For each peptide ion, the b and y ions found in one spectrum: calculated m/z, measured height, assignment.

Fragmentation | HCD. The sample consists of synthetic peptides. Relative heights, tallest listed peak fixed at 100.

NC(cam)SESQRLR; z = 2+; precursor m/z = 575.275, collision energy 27
175.119: 100 <y1+>
275.081: 71 <b2+>
288.203: 29 <y2+>
330.201: 25 <y5++>
438.238: 17 <y7++>
491.155: 17 <b4+>
518.254: 16 <y8++>
659.395: 20 <y5+>
862.347: 25 <b7+>
875.469: 16 <y7+>
975.431: 61 <b8+>

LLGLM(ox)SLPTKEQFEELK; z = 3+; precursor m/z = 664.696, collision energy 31
147.113: 8 <y1+>
227.175: 26 <b2+>
260.197: 14 <y2+>
284.197: 14 <b3+>
389.239: 4 <y3+>
397.281: 1 <b4+>
525.777: 3 <y8++>
576.301: 1 <y9++>
624.827: 34 <y10++>
631.348: 3 <b6+>
665.350: 12 <y5+>
681.369: 7 <y11++>
724.885: 14 <y12++>
744.432: 1 <b7+>
793.409: 5 <y6+>
798.403: 30 <y13++>
854.945: 8 <y14++>
866.945: 1 <b15++>
883.456: 100 <y15++>
922.452: 8 <y7+>
939.998: 16 <y16++>
1050.547: 4 <y8+>
1151.594: 3 <y9+>
1248.647: 39 <y10+>
1448.763: 2 <y12+>

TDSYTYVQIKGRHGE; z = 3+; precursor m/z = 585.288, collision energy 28
148.060: 3 <y1+>
217.082: 34 <b2+>
304.114: 7 <b3+>
342.141: 2 <y3+>
342.183: 1 <y6++>
398.725: 1 <y7++>
462.754: 2 <y8++>
467.177: 1 <b4+>
498.242: 1 <y4+>
512.288: 6 <y9++>
555.263: 6 <y5+>
568.225: 1 <b5+>
593.820: 19 <y10++>
644.344: 54 <y11++>
683.358: 5 <y6+>
725.875: 29 <y12++>
769.392: 100 <y13++>
796.442: 3 <y7+>
826.905: 22 <y14++>
924.501: 4 <y8+>
1023.569: 2 <y9+>
1186.633: 1 <y10+>

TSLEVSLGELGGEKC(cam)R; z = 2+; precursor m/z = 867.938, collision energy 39
175.119: 53 <y1+>
189.087: 29 <b2+>
302.171: 20 <b3+>
335.150: 12 <y2+>
431.214: 34 <b4+>
463.245: 34 <y3+>
649.309: 13 <y5+>
706.330: 46 <y6+>
819.414: 54 <y7+>
948.457: 18 <y8+>
1005.478: 100 <y9+>
1118.562: 30 <y10+>
1205.594: 98 <y11+>
1304.663: 31 <y12+>
1433.705: 12 <y13+>

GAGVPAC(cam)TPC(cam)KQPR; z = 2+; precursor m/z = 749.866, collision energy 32
175.119: 2 <y1+>
186.087: 18 <b3+>
272.172: 5 <y2+>
285.156: 7 <b4+>
453.246: 1 <b6+>
523.747: 5 <y8++>
559.266: 4 <y9++>
607.792: 100 <y10++>
657.326: 5 <y11++>
685.837: 3 <y12++>
688.356: 1 <y5+>
785.409: 21 <y6+>
886.456: 8 <y7+>
1046.487: 8 <y8+>
1117.524: 7 <y9+>
1214.577: 87 <y10+>

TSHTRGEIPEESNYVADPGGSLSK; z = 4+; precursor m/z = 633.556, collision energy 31
147.113: 4 <y1+>
189.087: 2 <b2+>
234.145: 4 <y2+>
323.182: 37 <y7++>
347.229: 3 <y3+>
380.695: 3 <y8++>
385.183: 1 <b7++>
413.198: 1 <b11+++>
434.261: 1 <y4+>
441.725: 6 <b8++>
490.251: 3 <b9++>
534.578: 5 <b14+++>
548.304: 11 <y6+>
554.773: 12 <b10++>
583.295: 1 <b5+>
619.294: 23 <b11++>
640.316: 1 <b6+>
645.357: 99 <y7+>
662.810: 22 <b12++>
702.343: 2 <y20+++>
712.339: 3 <y14++>
719.831: 100 <b13++>
760.384: 20 <y8+>
769.359: 8 <b7+>
801.363: 55 <b14++>
831.421: 53 <y9+>
850.897: 7 <b15++>
882.443: 33 <b8+>
930.489: 10 <y10+>
943.929: 3 <b17++>
1108.538: 2 <b10+>
1237.581: 2 <b11+>
1438.656: 3 <b13+>